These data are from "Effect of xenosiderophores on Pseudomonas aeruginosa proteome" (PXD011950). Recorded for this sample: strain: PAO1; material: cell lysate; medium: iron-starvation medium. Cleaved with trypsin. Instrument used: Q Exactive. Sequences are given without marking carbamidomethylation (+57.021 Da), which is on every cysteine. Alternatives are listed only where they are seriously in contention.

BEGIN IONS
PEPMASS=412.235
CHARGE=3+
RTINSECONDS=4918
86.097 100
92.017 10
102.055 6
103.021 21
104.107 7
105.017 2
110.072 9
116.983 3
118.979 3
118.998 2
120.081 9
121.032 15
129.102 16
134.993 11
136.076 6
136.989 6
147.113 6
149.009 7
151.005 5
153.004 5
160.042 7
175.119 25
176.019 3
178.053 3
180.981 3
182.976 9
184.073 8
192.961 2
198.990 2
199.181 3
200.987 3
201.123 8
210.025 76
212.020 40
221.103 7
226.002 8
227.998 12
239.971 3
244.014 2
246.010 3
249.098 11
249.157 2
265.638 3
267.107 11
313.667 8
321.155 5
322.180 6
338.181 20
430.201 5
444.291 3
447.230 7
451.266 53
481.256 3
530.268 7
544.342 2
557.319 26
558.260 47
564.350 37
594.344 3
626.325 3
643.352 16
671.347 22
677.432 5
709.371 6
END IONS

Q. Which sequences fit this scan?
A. TRDGQILLYR
Match probability: 99%

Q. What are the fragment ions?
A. 86.097 = Imm-L/I | 136.076 = Imm-Y | 175.119 = y1 | 321.155 = y2-17 | 338.181 = y2 | 430.201 = b4 | 451.266 = y3 | 530.268 = a5 | 558.260 = b5 | 564.350 = y4 | 643.352 = a6 | 671.347 = b6 | 677.432 = y5

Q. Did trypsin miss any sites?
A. The peptide has 1, after R2.

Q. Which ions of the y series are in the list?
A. y1, y2, y3, y4 and y5.

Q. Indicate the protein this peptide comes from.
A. Uncharacterized PhzA/B-like protein PA3332 (PA3332, Q9HYR3), residues 107 to 116.

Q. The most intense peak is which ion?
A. m/z 86.097 is Imm-L/I: the immonium ion of leucine or isoleucine.